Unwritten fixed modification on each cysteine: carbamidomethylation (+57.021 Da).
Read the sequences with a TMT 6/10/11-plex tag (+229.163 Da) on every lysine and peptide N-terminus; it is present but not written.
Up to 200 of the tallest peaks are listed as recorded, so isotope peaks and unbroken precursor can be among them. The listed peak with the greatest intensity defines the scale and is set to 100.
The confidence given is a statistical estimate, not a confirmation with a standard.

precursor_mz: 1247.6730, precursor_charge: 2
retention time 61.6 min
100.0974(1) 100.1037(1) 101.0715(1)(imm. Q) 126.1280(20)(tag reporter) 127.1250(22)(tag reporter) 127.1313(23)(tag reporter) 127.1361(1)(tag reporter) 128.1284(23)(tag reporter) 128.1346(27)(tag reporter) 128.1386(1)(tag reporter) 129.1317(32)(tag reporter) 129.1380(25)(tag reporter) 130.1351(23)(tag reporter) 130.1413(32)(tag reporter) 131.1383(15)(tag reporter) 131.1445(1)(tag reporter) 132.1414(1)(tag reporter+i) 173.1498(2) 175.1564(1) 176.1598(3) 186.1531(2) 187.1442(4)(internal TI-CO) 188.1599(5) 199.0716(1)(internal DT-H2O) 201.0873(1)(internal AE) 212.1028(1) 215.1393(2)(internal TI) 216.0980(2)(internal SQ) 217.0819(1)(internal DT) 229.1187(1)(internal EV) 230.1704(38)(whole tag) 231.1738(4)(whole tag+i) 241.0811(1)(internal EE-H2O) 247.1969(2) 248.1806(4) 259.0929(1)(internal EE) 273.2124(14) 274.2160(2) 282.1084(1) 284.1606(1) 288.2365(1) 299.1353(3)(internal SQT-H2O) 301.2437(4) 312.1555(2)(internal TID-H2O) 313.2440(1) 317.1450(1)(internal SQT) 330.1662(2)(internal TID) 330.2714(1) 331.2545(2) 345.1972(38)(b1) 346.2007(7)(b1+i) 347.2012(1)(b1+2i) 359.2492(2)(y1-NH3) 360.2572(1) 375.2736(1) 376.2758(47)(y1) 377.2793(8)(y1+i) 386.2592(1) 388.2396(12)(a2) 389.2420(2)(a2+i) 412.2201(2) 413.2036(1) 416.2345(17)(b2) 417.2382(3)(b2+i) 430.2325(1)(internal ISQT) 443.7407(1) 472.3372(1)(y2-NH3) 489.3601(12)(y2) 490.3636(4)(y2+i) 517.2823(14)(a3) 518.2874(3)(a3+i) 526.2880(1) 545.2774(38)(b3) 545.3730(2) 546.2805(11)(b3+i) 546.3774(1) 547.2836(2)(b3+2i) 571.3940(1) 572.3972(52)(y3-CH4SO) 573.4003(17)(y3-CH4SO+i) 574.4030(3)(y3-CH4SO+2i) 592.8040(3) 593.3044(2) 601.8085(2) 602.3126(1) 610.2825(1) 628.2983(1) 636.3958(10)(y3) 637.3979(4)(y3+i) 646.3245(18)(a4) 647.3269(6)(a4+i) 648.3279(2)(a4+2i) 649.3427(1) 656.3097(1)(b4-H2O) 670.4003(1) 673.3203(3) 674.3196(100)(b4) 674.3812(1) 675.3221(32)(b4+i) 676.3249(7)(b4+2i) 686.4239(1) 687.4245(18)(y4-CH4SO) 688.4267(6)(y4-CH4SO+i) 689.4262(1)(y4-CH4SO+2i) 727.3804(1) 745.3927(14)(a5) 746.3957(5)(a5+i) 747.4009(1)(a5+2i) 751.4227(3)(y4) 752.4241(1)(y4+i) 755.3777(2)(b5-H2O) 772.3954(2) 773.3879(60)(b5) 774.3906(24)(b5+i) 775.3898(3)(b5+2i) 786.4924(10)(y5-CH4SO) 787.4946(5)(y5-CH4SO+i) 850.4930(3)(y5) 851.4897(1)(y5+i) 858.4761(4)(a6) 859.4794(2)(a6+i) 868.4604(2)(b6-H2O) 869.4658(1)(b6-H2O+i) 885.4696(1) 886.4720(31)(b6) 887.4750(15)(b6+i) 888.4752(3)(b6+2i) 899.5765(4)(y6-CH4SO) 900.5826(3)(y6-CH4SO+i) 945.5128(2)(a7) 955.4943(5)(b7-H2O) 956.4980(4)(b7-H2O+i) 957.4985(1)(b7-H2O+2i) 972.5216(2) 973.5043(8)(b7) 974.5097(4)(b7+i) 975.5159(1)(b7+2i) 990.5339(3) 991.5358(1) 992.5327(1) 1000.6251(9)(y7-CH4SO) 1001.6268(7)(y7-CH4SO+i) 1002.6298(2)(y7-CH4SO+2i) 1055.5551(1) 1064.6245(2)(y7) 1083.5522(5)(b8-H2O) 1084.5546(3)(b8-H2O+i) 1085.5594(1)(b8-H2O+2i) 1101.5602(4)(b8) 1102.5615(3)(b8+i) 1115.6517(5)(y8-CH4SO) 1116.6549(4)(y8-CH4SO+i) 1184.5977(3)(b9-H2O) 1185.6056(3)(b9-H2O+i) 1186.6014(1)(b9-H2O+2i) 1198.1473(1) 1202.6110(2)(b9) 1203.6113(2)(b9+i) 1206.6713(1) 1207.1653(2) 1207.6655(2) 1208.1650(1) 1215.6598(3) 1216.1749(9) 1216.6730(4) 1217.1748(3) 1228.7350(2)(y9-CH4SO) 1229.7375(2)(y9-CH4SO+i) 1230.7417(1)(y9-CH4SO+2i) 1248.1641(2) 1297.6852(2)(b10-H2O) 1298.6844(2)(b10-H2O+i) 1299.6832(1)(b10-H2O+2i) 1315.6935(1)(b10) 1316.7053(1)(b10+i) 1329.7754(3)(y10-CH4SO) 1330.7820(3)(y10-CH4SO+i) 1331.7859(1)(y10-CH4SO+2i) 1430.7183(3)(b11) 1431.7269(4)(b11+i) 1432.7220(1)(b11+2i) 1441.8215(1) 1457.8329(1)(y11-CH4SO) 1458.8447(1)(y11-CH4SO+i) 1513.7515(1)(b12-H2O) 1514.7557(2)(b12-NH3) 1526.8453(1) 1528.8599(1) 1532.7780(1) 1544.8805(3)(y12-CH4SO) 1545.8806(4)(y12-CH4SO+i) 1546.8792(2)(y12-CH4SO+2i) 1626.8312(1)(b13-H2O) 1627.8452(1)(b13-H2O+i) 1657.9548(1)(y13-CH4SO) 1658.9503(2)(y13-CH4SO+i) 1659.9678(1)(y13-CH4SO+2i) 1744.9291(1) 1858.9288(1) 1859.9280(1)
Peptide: DAEEVISQTIDTIVDM(ox)IK, probability 0.99
Chemical formula: C102[13C]8H186N22[15N]2O38S
Calculated mass: 2493.3290 Da
Precursor mass error: +1.0 ppm
Intensity explained: 91%
From protein: Collagen alpha-1(VI) chain (Col6a1, Q04857)
Location: 222-239
Species: Mus musculus
Neutral mass: 2493.331 Da
Residues the ladder does not order: T12-I13

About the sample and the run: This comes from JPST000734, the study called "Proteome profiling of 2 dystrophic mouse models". Source organism: Mus musculus. Experimental condition: strain: C57BL/6 background; material: tibialis anterior muscle; health: mixed: healthy and Duchenne muscular dystrophy models; multiplexed genotypes: wild type, mdx, mdx52 (3 mice each); fraction: IEF fraction 05. The peptides result from digestion with trypsin. Run on Q Exactive, fragmented with HCD.